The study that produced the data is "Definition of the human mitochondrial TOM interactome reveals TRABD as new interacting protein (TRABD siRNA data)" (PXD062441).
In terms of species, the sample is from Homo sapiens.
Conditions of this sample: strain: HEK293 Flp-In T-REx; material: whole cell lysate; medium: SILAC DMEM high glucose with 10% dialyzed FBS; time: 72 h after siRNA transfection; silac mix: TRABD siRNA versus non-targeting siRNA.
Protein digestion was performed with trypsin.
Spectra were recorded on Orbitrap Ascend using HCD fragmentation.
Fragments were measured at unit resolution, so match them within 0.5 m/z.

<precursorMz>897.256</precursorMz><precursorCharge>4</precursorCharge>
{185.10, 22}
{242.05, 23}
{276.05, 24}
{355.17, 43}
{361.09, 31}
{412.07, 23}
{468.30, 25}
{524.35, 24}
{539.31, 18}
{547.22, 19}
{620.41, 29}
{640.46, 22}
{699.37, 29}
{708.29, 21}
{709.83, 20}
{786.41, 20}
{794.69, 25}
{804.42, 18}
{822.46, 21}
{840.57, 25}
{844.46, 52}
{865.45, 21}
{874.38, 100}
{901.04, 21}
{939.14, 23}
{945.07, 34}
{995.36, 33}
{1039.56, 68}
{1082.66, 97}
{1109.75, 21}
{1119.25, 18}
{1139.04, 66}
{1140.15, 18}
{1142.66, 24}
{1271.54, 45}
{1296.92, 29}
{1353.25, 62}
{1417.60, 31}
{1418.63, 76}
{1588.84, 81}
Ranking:
  VLQEGLLQLDSILSSLEPLHR[Label:13C(6)15N(4)]PIESPGGSVLLR[Label:13C(6)15N(4)] [90%]
Modified residues: a heavy SILAC label on R21 and a heavy SILAC label on R33
Theoretical neutral mass: 3585.0045 Da
Intensity explained: 47%
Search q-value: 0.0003
Taxon: Homo sapiens
Assigned peaks:
- 185.10: y1+
- 640.46: b6+
- 874.38: y16++
- 939.14: y17++
- 995.36: y18++
- 1039.56: y19++ or y29+++
- 1082.66: y20++
- 1109.75: b10+
- 1139.04: y21++
- 1296.92: y24++
- 1353.25: y25++
- 1417.60: y26++
- 1588.84: b30++